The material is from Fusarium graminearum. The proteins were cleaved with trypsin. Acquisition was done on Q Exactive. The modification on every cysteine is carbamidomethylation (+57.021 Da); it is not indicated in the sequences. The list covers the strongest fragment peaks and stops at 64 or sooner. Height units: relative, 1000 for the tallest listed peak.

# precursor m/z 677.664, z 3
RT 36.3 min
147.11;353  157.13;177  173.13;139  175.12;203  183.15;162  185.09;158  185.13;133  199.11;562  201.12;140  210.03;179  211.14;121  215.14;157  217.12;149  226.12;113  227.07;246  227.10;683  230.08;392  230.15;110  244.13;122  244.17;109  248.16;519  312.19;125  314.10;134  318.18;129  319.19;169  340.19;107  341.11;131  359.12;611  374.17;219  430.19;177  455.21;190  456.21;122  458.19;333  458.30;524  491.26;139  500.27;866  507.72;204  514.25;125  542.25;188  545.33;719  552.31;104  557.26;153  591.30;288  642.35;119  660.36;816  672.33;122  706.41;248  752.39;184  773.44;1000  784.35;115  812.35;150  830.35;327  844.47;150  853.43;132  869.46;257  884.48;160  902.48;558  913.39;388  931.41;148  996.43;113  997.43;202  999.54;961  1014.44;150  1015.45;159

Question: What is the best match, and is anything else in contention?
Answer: (ac)-SDNVDKETTPEIDSPITK [near certain]

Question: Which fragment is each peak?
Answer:
mz,ion
147.11,y(1) +K
248.16,y(2) +T
458.30,y(4) +PI
545.33,y(5) +S
660.36,y(6) +D
773.44,y(7) +I
902.48,y(8) +E
999.54,y(9) +P
500.27,y(9)(2+)
359.12,b(3) +(ac)-SDN
458.19,b(4) +V
830.35,b(7) +DKE
230.15,y(2)-H2O
642.35,y(6)-H2O
884.48,y(8)-H2O
491.26,y(9)-H2O(2+)
227.07,b(2)-H2O
341.11,b(3)-H2O
812.35,b(7)-H2O
913.39,b(8)-H2O
1014.44,b(9)-H2O
507.72,b(9)-H2O(2+)
430.19,a(4)
183.15,int. PI-CO
185.09,int. SP
199.11,int. TP
211.14,int. PI
215.14,int. IT
227.10,int. PE
230.08,int. DN
244.13,int. DK
312.19,int. PIT
340.19,int. PEI
455.21,int. PEID
542.25,int. PEIDS
1015.45,b(9)-H2O iso1

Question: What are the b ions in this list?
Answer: b3, b4 and b7.

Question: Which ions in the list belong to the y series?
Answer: y1, y2, y4, y5, y6, y7, y8 and y9.

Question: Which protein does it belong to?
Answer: Peroxisomal membrane protein PMP47B (FUG_LOCUS431666, A0A2H3FIY9, Gibberella zeae), residues 2 to 19.

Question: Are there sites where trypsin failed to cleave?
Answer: Cleavage did not occur after K6; the total is 1.